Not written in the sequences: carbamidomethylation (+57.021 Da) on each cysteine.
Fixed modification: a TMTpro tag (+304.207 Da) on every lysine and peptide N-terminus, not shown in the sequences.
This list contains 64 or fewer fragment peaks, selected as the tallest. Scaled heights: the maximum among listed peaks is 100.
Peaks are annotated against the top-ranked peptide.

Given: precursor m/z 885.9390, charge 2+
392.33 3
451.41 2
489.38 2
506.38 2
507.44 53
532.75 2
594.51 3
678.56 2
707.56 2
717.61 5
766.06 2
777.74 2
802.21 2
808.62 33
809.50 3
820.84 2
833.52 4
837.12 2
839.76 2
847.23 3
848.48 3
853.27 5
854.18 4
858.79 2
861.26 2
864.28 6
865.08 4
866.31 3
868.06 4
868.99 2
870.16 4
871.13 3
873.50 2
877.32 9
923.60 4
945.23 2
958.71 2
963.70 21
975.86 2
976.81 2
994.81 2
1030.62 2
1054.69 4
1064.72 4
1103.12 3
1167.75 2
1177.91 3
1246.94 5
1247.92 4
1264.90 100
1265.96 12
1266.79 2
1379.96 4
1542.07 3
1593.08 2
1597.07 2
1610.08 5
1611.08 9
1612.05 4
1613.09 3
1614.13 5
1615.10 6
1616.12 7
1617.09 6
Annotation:
* 1264.90 = y_11
* 507.44 = y_4 or b_2
* 808.62 = y_7
* 963.70 = b_6
* 1265.96 = y_11 M+1
* 877.32 = parent-18(2+)
* 717.61 = b_4
* 1379.96 = y_12
* 1054.69 = y_9
* 923.60 = y_8
* 1064.72 = b_7
* 1177.91 = b_8
* 392.33 = b_1
* 809.50 = y_7 M+1
* 594.51 = y_5
* 1597.07 = b_12
* 707.56 = y_6
* 1167.75 = y_10
Proposed sequence: SDPLMDTLSSMNR
Confidence in the match: very strong
Other contenders: none found
Molecular formula: C66[13C]7H124N18[15N]2O26S2; Mass error: +1.2 ppm; Bonds covered: 9 of 12; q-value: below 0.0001; Protein: Putative E3 ubiquitin-protein ligase UBR7 (UBR7, Q8N806); Precursor neutral mass: 1769.863 Da; Residues whose order the peaks leave open: S9-N12

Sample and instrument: The sample analysed here came from Homo sapiens. Conditions of this sample: strain: Ramos; material: cells. The digestion used trypsin. Peptides were fragmented with CID. Low-resolution MS/MS; allow 0.5 m/z on fragment masses.